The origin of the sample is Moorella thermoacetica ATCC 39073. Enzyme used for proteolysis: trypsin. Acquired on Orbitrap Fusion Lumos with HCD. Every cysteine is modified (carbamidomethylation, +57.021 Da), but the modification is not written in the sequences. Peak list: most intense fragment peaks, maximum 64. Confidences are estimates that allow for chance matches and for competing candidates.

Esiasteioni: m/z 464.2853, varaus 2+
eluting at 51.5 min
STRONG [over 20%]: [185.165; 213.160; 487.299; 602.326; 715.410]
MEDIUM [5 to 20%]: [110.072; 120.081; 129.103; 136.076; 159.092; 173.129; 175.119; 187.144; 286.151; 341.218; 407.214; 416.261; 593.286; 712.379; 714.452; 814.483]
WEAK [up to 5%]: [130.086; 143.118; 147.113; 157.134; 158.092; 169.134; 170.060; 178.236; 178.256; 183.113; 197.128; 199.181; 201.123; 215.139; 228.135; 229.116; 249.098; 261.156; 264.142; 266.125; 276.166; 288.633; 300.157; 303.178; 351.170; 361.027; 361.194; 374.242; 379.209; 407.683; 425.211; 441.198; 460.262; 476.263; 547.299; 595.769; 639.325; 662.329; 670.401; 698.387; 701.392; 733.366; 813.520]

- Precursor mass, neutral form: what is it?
  Using (m/z − 1.00728) × 2, the mass is 926.556 Da.

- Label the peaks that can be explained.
  715.410 = y6; 185.165 = a2; 602.326 = y5; 487.299 = y4; 213.160 = b2; 175.119 = y1; 814.483 = y7; 416.261 = y3; 286.151 = y2-NH3; 229.116 = int. ID; 300.157 = int. IDA; 303.178 = y2; 158.092 = y1-NH3; 201.123 = int. ID-CO; 698.387 = y6-NH3

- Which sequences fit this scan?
  LVIDALQR
Match confidence: 99%
Alternatives: n/a